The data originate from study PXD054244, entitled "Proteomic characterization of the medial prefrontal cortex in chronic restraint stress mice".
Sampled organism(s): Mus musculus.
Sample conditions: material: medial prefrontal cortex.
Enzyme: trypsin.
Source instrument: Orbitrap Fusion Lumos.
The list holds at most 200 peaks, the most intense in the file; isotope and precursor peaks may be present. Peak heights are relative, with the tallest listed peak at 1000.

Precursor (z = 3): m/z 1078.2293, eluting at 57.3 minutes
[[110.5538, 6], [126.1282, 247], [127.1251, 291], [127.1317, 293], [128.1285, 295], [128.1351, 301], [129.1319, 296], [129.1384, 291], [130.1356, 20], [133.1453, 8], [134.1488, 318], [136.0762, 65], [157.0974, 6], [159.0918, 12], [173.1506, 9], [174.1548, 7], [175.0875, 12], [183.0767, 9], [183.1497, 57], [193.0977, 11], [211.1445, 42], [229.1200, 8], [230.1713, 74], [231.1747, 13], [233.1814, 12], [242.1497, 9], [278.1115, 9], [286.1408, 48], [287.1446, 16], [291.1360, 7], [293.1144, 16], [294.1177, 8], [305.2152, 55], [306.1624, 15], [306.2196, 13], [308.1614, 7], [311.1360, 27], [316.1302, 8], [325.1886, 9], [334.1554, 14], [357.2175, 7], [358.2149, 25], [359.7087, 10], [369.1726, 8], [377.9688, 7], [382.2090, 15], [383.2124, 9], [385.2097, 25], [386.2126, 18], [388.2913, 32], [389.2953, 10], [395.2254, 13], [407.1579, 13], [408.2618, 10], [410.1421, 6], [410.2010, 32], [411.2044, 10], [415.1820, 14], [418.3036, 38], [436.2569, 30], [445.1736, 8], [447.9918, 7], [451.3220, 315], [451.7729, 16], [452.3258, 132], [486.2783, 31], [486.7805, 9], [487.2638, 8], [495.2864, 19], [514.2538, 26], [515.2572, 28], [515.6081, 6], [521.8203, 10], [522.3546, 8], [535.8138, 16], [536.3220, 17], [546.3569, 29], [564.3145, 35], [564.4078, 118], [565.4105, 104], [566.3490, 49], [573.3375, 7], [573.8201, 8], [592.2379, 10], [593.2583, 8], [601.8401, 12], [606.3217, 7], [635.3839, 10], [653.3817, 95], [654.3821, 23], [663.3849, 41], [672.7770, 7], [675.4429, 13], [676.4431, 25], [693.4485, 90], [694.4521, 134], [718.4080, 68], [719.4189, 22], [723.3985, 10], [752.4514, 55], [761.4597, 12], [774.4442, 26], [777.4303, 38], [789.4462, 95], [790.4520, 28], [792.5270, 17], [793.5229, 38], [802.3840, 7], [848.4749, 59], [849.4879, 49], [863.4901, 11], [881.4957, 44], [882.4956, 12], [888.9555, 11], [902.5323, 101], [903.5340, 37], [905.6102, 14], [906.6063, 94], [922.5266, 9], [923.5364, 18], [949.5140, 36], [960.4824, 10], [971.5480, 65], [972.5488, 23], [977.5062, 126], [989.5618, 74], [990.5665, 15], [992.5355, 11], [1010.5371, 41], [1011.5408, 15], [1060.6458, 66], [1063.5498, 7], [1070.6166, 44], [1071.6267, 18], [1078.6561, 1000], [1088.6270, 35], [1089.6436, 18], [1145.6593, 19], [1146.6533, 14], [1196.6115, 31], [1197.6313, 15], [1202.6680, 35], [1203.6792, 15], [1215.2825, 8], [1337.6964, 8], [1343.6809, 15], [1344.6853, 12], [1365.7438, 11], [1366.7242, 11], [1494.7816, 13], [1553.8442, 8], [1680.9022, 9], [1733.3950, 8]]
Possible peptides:
1. (+304.21)-LQGDALSVGGYEANPIFWEEVSDK(+304.21) [0.99]
Mods: a TMTpro tag on the N-terminus and a TMTpro tag on K24
Elemental formula: C134[13C]14H224N30[15N]4O46
Calculated mass: 3231.6585 Da
Cleavages seen: 19 of 23
Protein's organism: Mus musculus
Neutral mass: 3231.666 Da
Peak annotations: reporter 126.1282; reporter 127.1251; reporter 127.1317; reporter 128.1285; reporter 128.1351; reporter 129.1319; reporter 129.1384; reporter 130.1356; reporter 133.1453; reporter 134.1488; Imm-Y 136.0762; int(VG) 157.0974; Imm-W 159.0918; int(PI-CO) 183.1497; int(PI) 211.1445; int(EV) 229.1200; int(YE) 293.1144; intact tag 305.2152; int(FW-CO) 306.1624; intact tag iso1 306.2196; int(WE) 316.1302; int(NPI) 325.1886; int(FW) 334.1554; int(LSVG) 357.2175; int(PIF) 358.2149; int(GGYE) 407.1579; b1 418.3036; int(WEE) 445.1736; y1 451.3220; y1 iso1 452.3258; b2 546.3569; y2 566.3490; y3 653.3817; y3 iso1 654.3821; b4 718.4080; y4 752.4514; b5 789.4462; b5 iso1 790.4520; int(PIFWEE) 802.3840; y5-H2O 863.4901; y5 881.4957; y5 iso1 882.4956; b6 902.5323; b6 iso1 903.5340; b7-H2O 971.5480; b7-H2O iso1 972.5488; b7 989.5618; b7 iso1 990.5665; y6-H2O 992.5355; y6 1010.5371; y6 iso1 1011.5408; b8-H2O 1070.6166; b8-H2O iso1 1071.6267; b8 1088.6270; b9 1145.6593; b9 iso1 1146.6533; y7 1196.6115; b10 1202.6680; b10 iso1 1203.6792; y8 1343.6809; y8 iso1 1344.6853; b11 1365.7438; b12 1494.7816